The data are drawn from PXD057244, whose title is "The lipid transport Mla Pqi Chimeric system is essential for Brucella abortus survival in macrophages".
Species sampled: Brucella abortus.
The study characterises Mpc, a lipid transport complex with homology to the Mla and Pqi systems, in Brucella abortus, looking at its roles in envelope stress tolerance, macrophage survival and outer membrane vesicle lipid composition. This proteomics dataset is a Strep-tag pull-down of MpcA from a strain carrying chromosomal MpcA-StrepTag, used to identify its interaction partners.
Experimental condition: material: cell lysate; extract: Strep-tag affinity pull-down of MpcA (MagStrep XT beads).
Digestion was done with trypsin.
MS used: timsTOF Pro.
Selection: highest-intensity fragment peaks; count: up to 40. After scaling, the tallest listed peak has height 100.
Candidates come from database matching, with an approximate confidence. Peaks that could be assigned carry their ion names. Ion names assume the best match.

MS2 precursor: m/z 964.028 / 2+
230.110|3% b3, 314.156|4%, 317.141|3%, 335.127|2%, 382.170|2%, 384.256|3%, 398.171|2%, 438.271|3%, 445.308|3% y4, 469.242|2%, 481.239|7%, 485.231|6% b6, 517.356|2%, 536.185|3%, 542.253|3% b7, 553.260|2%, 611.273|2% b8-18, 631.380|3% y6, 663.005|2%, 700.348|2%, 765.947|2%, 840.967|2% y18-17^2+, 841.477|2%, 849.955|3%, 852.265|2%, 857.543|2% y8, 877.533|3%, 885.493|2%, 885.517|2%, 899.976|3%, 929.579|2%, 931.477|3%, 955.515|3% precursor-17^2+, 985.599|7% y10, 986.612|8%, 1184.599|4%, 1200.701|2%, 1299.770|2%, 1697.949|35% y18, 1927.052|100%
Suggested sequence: SAAPASGSVDVGAILDAAVKK
Reliability: probable
Lower-ranked matches: none found
Modified residues: none; Share of listed intensity explained: 28%; Bonds covered: 7 of 20; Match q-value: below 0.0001